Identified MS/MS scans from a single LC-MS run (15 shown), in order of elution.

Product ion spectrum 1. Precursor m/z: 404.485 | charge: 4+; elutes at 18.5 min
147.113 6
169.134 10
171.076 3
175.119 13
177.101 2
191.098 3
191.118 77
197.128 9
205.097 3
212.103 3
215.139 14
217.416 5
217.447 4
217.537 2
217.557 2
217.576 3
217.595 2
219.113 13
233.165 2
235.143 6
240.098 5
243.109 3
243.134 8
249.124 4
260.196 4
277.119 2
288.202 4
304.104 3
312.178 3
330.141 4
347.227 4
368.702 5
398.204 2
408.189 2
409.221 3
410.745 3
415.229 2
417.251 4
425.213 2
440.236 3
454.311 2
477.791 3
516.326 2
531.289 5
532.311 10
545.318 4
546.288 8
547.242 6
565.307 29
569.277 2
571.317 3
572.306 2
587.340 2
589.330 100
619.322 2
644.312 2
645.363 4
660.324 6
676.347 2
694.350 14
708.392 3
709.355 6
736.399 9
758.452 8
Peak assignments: 175.119 is y1+ +R; 312.178 is y2+ +H; 440.236 is y3+ +Q; 569.277 is y4+ +E; 454.311 is b4+; 410.745 is b7++ +HTQ; 572.306 is y9-H2O++
Peptide candidates:
1) RIIAHTQLLEQHR | 90%
Mods: none | Calculated mass: 1613.9114 Da | Matched intensity: 5% | Organism: Bos taurus | Measured neutral mass: 1613.911 Da

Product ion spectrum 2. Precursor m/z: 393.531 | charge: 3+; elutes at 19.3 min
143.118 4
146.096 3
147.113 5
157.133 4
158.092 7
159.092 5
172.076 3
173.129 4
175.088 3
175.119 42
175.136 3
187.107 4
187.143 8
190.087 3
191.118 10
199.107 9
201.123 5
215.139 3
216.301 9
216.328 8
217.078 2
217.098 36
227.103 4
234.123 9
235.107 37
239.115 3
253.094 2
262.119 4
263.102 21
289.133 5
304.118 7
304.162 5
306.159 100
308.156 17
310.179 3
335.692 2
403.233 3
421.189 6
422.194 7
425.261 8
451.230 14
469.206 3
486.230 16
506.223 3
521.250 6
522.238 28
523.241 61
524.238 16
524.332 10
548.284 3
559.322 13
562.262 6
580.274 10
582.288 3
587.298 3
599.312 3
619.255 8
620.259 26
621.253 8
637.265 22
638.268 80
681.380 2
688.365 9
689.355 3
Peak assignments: 175.119 is y1+ +R; 304.162 is y2+ +E; 451.230 is y3+ +F; 580.274 is y4+ +E; 486.230 is b4+; 599.312 is b5+ +L; 158.092 is y1-NH3+; 562.262 is y4-H2O+; 469.206 is b4-NH3+; 235.107 is b4-NH3++; 582.288 is b5-NH3+
Peptide candidates:
1) KNQDLEFER | 99%
Mods: none | Calculated mass: 1177.5728 Da | Matched intensity: 19% | Organism: Bos taurus | Measured neutral mass: 1177.571 Da

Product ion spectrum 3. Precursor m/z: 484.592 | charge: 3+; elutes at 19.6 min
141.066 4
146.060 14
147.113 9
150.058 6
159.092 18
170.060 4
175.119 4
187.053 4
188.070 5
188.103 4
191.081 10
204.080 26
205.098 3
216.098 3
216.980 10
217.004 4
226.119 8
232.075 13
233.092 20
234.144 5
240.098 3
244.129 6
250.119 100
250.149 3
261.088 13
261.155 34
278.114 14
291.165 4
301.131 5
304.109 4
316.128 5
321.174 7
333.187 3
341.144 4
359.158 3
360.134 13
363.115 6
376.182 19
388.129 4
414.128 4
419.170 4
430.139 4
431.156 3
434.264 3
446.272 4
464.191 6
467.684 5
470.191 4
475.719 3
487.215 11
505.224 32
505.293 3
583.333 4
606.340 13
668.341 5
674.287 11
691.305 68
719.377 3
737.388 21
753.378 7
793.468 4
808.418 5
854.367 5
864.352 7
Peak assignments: 147.113 is y1+ +K; 234.144 is y2+ +S; 321.174 is y3+ +S; 434.264 is y4+ +L; 505.293 is y5+ +A; 606.340 is y6+ +T; 737.388 is y7+ +M; 808.418 is y8+ +A; 719.377 is y7-H2O+; 475.719 is y9-H2O++
Peptide candidates:
1) LLEKC(+57.02)AMTALSSK | 90%
Mods: carbamidomethylation on C5 | Calculated mass: 1450.7524 Da | Matched intensity: 11% | Organism: Bos taurus | Measured neutral mass: 1450.754 Da
Probably co-isolated: NYWEDNK/2 at m/z 484.71, with 261.155 is y2+; 278.114 is b2+; 376.182 is y3+; 464.191 is b3+; 505.224 is y4+; 691.305 is y5+; 854.367 is y6+

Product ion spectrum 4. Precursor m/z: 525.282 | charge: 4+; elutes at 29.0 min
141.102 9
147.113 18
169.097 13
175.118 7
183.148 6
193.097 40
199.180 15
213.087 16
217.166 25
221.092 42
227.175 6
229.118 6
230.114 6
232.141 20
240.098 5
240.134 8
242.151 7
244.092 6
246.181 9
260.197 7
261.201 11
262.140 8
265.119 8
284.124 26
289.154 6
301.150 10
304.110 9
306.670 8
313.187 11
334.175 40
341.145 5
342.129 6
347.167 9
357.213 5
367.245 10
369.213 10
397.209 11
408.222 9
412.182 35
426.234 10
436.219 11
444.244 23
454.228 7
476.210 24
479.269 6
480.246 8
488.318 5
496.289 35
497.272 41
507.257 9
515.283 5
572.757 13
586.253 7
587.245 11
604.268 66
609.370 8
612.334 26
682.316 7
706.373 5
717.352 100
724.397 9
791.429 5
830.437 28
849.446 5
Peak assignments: 147.113 is y1+ +K; 246.181 is y2+ +V; 791.429 is y6+; 367.245 is b3+ +RPL; 496.289 is b4+ +E; 609.370 is b5+ +I; 724.397 is b6+ +D; 357.213 is y3-H2O+; 175.118 is b3-H2O++; 240.134 is b4-NH3++
Peptide candidates:
1) RPLEIDQQQQAYRPEVK | 90%
Mods: none | Calculated mass: 2097.0967 Da | Matched intensity: 12% | Organism: Bos taurus | Measured neutral mass: 2097.099 Da

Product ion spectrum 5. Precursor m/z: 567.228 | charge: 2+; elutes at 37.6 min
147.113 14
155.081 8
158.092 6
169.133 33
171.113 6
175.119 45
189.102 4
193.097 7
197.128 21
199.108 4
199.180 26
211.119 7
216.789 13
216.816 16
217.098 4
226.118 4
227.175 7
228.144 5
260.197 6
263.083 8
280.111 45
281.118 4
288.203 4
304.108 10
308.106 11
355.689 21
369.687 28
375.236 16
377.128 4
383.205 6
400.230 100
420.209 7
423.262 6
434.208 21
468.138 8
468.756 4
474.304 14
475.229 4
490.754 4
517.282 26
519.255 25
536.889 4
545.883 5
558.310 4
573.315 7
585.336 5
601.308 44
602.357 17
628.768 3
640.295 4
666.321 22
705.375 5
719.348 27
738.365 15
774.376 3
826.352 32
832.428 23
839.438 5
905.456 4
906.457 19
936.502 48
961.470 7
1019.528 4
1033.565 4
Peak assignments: 175.119 is y1+ +R; 519.255 is y5+; 666.321 is y6+ +F; 826.352 is y7+ +C(+57.02); 308.106 is b2+ +C(+57.02)F; 468.138 is b3+ +C(+57.02); 158.092 is y1-NH3+; 280.111 is a2+
Peptide candidates:
1) C(+57.02)FC(+57.02)FGATDR | 95%
Mods: carbamidomethylation on C1 and carbamidomethylation on C3 | Calculated mass: 1132.4430 Da | Matched intensity: 21% | Organism: Bos taurus | Measured neutral mass: 1132.441 Da
Probably co-isolated: ARFPEHELGFDPQR/3 at m/z 566.95, with 228.144 is b2+; 400.230 is y3+; 601.308 is b5+; 719.348 is y6+; 738.365 is b6+; 832.428 is y7+; 961.470 is y8+

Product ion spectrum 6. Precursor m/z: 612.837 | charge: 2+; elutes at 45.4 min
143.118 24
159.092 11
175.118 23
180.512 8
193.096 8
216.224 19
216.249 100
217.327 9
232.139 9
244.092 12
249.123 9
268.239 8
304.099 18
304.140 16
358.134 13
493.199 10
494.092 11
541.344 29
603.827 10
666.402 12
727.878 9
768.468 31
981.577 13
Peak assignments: 175.118 is y1+ +R; 232.139 is y2+ +G; 541.344 is y5+ +PLV; 768.468 is y7+ +QV; 981.577 is y9+ +NV; 244.092 is b2+ +NE; 358.134 is b3+ +N; 603.827 is p-H2O++
Peptide candidates:
1) NENVQVPLVGR | 99%
Mods: none | Calculated mass: 1223.6622 Da | Matched intensity: 34% | Organism: Bos taurus | Measured neutral mass: 1223.659 Da

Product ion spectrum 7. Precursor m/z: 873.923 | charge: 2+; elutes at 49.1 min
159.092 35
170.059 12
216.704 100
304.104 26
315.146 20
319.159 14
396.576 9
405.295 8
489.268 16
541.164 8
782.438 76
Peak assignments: 319.159 is y3+ +DGK; 489.268 is y5+ +AV; 782.438 is y8+ +PPV; 315.146 is b2+ +WQ; 159.092 is imm(W)
Peptide candidates:
1) WQTEEYQPPVAVDGK | 90%
Mods: none | Calculated mass: 1745.8261 Da | Matched intensity: 50% | Organism: Bos taurus | Measured neutral mass: 1745.831 Da

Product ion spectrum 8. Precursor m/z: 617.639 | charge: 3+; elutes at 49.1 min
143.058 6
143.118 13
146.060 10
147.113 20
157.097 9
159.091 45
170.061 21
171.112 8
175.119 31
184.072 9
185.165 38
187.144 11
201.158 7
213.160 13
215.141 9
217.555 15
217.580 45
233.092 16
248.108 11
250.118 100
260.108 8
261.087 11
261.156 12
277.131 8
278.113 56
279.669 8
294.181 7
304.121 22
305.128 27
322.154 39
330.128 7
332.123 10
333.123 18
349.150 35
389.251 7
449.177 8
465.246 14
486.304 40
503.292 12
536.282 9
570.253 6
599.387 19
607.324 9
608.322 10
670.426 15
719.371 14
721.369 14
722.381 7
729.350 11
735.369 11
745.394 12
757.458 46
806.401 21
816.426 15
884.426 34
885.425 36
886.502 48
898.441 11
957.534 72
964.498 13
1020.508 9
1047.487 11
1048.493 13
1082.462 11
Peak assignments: 175.119 is y1+ +R; 503.292 is y4+ +TQV; 719.371 is y6+ +TD; 806.401 is y7+ +S; 171.112 is b2+ +LG; 735.369 is b7+; 898.441 is b8+ +Y; 143.118 is a2+
Peptide candidates:
1) LGAHQLDYFSTDTQVR | 90%
Mods: none | Calculated mass: 1849.8959 Da | Matched intensity: 10% | Organism: Bos taurus | Measured neutral mass: 1849.895 Da

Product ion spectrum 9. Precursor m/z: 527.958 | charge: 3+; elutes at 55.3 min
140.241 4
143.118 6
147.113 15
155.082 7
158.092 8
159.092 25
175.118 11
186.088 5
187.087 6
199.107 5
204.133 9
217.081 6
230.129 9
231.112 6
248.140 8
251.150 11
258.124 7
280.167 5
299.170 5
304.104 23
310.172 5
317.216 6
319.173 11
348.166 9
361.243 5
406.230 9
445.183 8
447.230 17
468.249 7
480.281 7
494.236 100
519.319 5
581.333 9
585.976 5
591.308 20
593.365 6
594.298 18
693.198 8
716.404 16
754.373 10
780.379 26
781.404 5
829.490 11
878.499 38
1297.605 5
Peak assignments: 147.113 is y1+ +K; 310.172 is y2+ +Y; 468.249 is y4+ +GT; 581.333 is y5+ +I; 878.499 is y8+ +PTV; 251.150 is b2+ +HL; 494.236 is b4+ +DQ; 348.166 is b3-H2O+
Peptide candidates:
1) HLDQPLPTVIGTYK | 99%
Mods: none | Calculated mass: 1580.8562 Da | Matched intensity: 35% | Organism: Bos taurus | Measured neutral mass: 1580.852 Da

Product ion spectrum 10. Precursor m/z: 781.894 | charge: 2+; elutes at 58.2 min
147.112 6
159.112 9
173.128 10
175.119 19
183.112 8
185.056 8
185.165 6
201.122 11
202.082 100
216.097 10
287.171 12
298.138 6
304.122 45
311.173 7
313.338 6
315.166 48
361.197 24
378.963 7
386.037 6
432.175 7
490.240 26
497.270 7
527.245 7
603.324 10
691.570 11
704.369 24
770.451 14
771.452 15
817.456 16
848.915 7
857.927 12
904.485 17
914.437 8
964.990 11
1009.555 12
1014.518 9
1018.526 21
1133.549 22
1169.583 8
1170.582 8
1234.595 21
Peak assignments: 175.119 is y1+ +R; 361.197 is y2+ +W; 490.240 is y3+ +E; 603.324 is y4+ +L; 704.369 is y5+ +T; 817.456 is y6+ +I; 904.485 is y7+ +S; 1018.526 is y8+ +N; 1133.549 is y9+ +D; 1234.595 is y10+ +T; 201.122 is b2+ +IS; 183.112 is b2-H2O+; 311.173 is b3-H2O+; 527.245 is b5-H2O+; 173.128 is a2+; 315.166 is internal NSI
Peptide candidates:
1) ISQTDNSITLEWR | 99%
Mods: none | Calculated mass: 1561.7736 Da | Matched intensity: 46% | Organism: Bos taurus | Measured neutral mass: 1561.773 Da

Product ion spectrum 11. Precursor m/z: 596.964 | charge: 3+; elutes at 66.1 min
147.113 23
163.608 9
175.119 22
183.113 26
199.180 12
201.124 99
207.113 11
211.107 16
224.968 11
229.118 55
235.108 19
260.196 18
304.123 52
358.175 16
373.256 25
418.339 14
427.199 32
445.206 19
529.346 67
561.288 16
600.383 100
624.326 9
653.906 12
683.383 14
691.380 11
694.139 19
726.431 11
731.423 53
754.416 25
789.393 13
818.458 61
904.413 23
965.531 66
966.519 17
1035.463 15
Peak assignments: 147.113 is y1+ +K; 260.196 is y2+ +L; 561.288 is y5+ +DAD; 789.393 is y7+ +DL; 904.413 is y8+ +D; 1035.463 is y9+ +M; 683.383 is b6+; 754.416 is b7+ +A
Peptide candidates:
1) LRDLQGAMDDLDADLK | 90%
Mods: none | Calculated mass: 1787.8724 Da | Matched intensity: 14% | Organism: Bos taurus | Measured neutral mass: 1787.870 Da

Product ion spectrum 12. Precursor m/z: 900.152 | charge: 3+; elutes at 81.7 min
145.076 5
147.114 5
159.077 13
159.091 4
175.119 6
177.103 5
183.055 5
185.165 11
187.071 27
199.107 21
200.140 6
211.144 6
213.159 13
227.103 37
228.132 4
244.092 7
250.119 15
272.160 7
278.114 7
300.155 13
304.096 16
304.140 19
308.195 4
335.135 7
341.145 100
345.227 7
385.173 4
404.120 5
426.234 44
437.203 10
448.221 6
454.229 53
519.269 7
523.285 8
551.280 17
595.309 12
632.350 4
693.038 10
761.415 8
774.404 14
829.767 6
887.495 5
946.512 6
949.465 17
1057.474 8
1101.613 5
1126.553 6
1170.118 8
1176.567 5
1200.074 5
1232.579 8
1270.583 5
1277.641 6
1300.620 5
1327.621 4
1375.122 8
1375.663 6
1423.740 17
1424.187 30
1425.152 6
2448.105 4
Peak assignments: 175.119 is y1+ +R; 345.227 is y3+ +AV; 774.404 is y7+; 887.495 is y8+ +I; 1101.613 is y10+ +TI; 1170.118 is y21++; 213.159 is b2+ +IV; 185.165 is a2+
Peptide candidates:
1) IVFPAAEDREQDLITIIGKEDAVR | 90%
Mods: none | Calculated mass: 2697.4337 Da | Matched intensity: 9% | Organism: Bos taurus | Measured neutral mass: 2697.434 Da

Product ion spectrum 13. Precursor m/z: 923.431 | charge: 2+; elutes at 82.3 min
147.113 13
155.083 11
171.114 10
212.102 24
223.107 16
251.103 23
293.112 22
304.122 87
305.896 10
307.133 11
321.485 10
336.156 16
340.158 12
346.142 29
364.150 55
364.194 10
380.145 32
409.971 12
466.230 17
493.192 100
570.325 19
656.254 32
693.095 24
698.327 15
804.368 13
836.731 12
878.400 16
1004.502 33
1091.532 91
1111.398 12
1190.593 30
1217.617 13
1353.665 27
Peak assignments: 147.113 is y1+ +K; 466.230 is y4+ +GFD; 1004.502 is y9+; 1091.532 is y10+ +S; 1190.593 is y11+ +V; 1353.665 is y12+ +Y; 364.150 is b3+ +(+42.01)-ASY; 493.192 is b4+ +E; 656.254 is b5+ +Y; 346.142 is b3-H2O+; 336.156 is a3+; 223.107 is internal SY-CO; 251.103 is internal SY; 293.112 is internal YE; 380.145 is internal SYE
Peptide candidates:
1) (+42.01)-ASYEYVSPEQLAGFDK | 90%
Mods: acetylation on the N-terminus | Calculated mass: 1844.8469 Da | Matched intensity: 62% | Organism: Bos taurus | Measured neutral mass: 1844.847 Da

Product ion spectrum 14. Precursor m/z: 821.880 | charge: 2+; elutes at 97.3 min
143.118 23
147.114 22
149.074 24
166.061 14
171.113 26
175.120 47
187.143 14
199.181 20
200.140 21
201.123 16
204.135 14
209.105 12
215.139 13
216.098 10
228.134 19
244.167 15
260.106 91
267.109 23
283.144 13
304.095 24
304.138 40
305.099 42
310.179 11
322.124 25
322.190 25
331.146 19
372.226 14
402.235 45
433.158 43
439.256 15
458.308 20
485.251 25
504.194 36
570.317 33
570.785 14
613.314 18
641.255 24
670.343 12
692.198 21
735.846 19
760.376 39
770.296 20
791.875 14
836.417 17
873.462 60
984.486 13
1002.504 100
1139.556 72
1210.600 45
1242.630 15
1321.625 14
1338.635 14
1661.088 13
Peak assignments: 175.120 is y1+ +R; 322.190 is y2+ +F; 485.251 is y3+ +Y; 613.314 is y4+ +Q; 760.376 is y5+ +F; 873.462 is y6+ +L; 1002.504 is y7+ +E; 1139.556 is y8+ +H; 1210.600 is y9+ +A; 305.099 is b2+ +(+42.01)-MM; 433.158 is b3+ +Q; 504.194 is b4+ +A; 641.255 is b5+ +H; 770.296 is b6+ +E; 984.486 is y7-H2O+; 1321.625 is y10-NH3+; 209.105 is internal AH; 260.106 is internal MQ; 267.109 is internal HE; 331.146 is internal MQA
Peptide candidates:
1) (+42.01)-MMQAHELFQYFR | 99%
Mods: acetylation on the N-terminus | Calculated mass: 1641.7432 Da | Matched intensity: 55% | Organism: Bos taurus | Measured neutral mass: 1641.745 Da

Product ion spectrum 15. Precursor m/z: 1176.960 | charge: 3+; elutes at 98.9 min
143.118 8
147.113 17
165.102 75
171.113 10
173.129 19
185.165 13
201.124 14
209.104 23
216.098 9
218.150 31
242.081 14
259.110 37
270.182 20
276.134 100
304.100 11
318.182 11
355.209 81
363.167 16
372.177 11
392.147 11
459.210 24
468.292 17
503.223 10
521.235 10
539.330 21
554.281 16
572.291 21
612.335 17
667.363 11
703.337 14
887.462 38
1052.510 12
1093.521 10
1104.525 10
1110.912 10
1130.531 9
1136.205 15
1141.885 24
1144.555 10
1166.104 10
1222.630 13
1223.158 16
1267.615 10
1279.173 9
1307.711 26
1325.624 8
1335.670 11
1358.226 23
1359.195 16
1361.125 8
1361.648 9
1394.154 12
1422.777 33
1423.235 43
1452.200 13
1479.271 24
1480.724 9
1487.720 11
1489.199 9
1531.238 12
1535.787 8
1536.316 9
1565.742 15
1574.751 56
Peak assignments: 147.113 is y1+ +K; 218.150 is y2+ +A; 1166.104 is y21++; 1222.630 is y22++ +I; 1279.173 is y23++ +L; 1307.711 is y24++ +G; 1358.226 is y25++ +T; 1422.777 is y26++ +E; 1479.271 is y27++ +L; 201.124 is b2+ +TV; 459.210 is b4+ +EE; 572.291 is b5+ +L; 554.281 is b5-H2O+; 667.363 is b6-H2O+; 173.129 is a2+; 372.177 is internal EEL
Peptide candidates:
1) TVEELLETGLIQVATKEEELNAIRTENSSLAK | 90%
Mods: none | Calculated mass: 3527.8570 Da | Matched intensity: 24% | Organism: Bos taurus | Measured neutral mass: 3527.858 Da

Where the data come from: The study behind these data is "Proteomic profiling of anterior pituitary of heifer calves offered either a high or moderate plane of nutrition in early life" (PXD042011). Biological source: Bos taurus. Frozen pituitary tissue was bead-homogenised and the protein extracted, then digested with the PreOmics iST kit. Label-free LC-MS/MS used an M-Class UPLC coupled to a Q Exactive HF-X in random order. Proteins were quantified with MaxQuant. The protease here was trypsin. Fragmentation | HCD.